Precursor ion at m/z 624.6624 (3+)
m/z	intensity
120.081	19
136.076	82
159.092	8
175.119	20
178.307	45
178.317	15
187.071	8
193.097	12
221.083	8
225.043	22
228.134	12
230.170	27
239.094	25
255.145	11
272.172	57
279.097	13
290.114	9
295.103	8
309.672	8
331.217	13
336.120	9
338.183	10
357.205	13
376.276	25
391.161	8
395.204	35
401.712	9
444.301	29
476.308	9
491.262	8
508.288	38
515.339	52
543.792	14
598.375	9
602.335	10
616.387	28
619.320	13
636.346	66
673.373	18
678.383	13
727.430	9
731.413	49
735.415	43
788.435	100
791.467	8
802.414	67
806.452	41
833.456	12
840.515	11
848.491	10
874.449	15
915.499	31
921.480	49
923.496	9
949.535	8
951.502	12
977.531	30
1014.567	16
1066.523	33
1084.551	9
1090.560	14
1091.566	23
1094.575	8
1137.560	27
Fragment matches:
| m/z | ion |
|---|---|
| 136.076 | imm Y |
| 175.119 | y1 |
| 187.071 | int. DA |
| 228.134 | int. VQ |
| 230.170 | cleaved tag |
| 279.097 | int. YD |
| 331.217 | b1 |
| 336.120 | int. DGY |
| 338.183 | y2 |
| 395.204 | y3 |
| 444.301 | b2 |
| 491.262 | y4-NH3 |
| 508.288 | y4 |
| 515.339 | b3 |
| 598.375 | b4-H2O |
| 616.387 | b4 |
| 619.320 | y5-NH3 |
| 636.346 | y5 |
| 731.413 | b5 |
| 735.415 | y6 |
| 788.435 | b6 |
| 806.452 | y7 |
| 921.480 | y8 |
| 951.502 | b7 |
| 1066.523 | b8 |
| 1084.551 | y9 |
| 1137.560 | b9 |
Best candidate: (+229.16)-TLATDGYDAVQIGYR, very high, 99%
Chemical formula: C80[13C]4H131N20[15N]O27 | Calculated mass: 1870.9628 Da | Bond coverage: 14 of 14 | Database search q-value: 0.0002 | Measured neutral mass: 1870.965 Da

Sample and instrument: The specimen is from Arabidopsis thaliana. Experimental condition: strain: Col-4; material: seedlings; genotype: wild type; medium: half-strength Murashige and Skoog, 1% sucrose, agar; fraction: 5. Proteolysis: trypsin. Fragmentation was carried out by HCD, with Orbitrap Fusion Lumos as the instrument.